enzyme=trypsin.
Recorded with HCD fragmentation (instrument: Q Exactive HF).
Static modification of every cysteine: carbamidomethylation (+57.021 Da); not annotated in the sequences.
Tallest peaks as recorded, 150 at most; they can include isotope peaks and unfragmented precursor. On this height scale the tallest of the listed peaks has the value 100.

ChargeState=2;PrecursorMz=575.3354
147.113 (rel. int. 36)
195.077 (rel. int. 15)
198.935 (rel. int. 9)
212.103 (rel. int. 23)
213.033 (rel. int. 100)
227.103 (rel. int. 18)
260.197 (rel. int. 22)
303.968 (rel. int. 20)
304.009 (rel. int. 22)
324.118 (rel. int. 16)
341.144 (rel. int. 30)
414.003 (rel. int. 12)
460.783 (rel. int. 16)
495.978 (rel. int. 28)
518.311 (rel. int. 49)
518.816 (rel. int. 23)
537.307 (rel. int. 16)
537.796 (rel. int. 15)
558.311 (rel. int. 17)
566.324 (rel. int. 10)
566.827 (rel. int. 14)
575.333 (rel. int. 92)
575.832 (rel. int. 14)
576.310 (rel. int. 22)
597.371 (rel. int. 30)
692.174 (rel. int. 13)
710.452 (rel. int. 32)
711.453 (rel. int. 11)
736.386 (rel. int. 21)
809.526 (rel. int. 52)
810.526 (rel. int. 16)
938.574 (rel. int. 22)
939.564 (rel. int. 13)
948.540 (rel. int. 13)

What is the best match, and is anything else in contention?
NPEVIHTVIK
Est. probability: 99%

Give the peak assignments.
y1+	147.113
y2+	260.197
y5+	597.371
y6+	710.452
y7+	809.526
y8+	938.574
y9++	518.311
b2+	212.103
b3+	341.144
y8-H2O++	460.783
b2-NH3+	195.077
b3-NH3+	324.118
precursor-H2O++	566.324
precursor-NH3++	566.827
precursor++	575.333
internal PE	227.103
internal PEVIH	576.310
y9++ 13C	518.816
precursor++ 13C	575.832
y6+ 13C	711.453
y7+ 13C	810.526

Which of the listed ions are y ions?
y1, y2, y5, y6, y7, y8 and y9.

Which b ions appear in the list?
b2 and b3.